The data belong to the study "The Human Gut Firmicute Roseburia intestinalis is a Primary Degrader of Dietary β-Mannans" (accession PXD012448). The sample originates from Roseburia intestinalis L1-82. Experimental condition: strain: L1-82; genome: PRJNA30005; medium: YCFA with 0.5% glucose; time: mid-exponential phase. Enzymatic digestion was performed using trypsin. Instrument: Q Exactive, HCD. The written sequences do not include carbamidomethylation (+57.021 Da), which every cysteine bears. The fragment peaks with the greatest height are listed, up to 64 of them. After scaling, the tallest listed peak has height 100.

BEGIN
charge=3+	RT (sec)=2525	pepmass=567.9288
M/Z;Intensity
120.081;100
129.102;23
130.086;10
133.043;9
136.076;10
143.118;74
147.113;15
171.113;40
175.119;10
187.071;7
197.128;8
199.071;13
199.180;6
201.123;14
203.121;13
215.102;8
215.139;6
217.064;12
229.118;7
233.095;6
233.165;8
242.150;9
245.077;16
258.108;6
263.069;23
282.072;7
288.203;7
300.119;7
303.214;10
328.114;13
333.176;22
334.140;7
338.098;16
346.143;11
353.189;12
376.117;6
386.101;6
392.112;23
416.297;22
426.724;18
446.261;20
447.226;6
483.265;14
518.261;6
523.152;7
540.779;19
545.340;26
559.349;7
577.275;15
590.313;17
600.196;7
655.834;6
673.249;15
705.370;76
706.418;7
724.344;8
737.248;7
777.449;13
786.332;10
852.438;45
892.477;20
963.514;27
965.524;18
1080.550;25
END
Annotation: 147.113 = y1; 303.214 = y2; 416.297 = y3; 545.340 = y4; 705.370 = y5; 353.189 = y5^2; 852.438 = y6; 426.724 = y6^2; 965.524 = y7; 483.265 = y7^2; 1080.550 = y8; 540.779 = y8^2; 590.313 = y9^2; 655.834 = y10^2; 263.069 = b2; 392.112 = b3; 523.152 = b4; 737.248 = b6; 129.102 = y1-18; 130.086 = y1-17; 199.071 = b2-64; 328.114 = b3-64; 673.249 = b6-64; 786.332 = b7-64; 201.123 = internal-DL-28; 215.102 = internal-VD; 229.118 = internal-DL; 245.077 = internal-DE; 346.143 = internal-MVD; 376.117 = internal-DEM; 120.081 = F immonium; 133.043 = C(cam) immonium
Interpretation: M[+15.9949]DEMVDLFCELRK, near certain, 99%
Monoisotopic mass: 1700.7572 Da; Mass error: +4.3 ppm; Share of listed intensity explained: 60%; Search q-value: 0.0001; Protein: Phosphate acetyltransferase (pta, C7GFE6); Position in protein: 96-108
Another precursor seems to contribute: GLADAFIIGEK, charge 2, m/z 567.32; its peaks: 171.113 = b2; 242.150 = b3; 333.176 = y3; 446.261 = y4; 777.449 = y7; 892.477 = y8; 963.514 = y9